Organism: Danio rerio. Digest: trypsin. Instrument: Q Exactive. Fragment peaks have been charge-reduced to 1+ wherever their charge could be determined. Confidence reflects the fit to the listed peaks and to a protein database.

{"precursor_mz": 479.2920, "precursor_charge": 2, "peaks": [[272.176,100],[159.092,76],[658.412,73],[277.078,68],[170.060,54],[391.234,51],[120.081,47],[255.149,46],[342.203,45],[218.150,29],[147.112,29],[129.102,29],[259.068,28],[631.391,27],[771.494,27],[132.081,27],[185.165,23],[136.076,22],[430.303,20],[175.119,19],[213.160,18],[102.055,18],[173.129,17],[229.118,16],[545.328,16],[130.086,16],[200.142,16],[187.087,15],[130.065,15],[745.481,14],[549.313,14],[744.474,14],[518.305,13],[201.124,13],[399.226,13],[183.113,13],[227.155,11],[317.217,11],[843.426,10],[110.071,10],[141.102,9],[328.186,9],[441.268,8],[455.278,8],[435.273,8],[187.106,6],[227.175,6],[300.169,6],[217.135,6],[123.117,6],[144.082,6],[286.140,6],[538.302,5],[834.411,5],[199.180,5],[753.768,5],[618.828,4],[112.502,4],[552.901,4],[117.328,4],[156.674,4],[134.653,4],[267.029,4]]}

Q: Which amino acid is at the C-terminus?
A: Lysine [K].

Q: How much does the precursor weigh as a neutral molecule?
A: It is 956.569 Da, since (m/z − 1.00728) × 2 gives that value.

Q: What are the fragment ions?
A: 147.112 -> y1 +K, 218.150 -> y2 +A, 317.217 -> y3 +V, 430.303 -> y4 +L, 545.328 -> y5 +D, 658.412 -> y6 +I, 771.494 -> y7 +I, 300.169 -> b2 +WI, 129.102 -> y1-H2O, 130.086 -> y1-NH3, 201.124 -> y2-NH3, 272.176 -> a2, 328.186 -> DLV internal, 342.203 -> IID internal, 399.226 -> DLVA internal, 441.268 -> IDLV internal, 159.092 -> immonium W

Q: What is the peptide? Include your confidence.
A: WIIDLVAK
Confidence in the match: very high, 99%

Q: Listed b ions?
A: b2.

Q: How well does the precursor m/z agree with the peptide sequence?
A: Taking 479.2920 as the calculated m/z, the error equals -0.1 ppm.

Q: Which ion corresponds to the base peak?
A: The ion a2 accounts for m/z 272.176: the first 2 residues (WI), charge 1+, minus CO.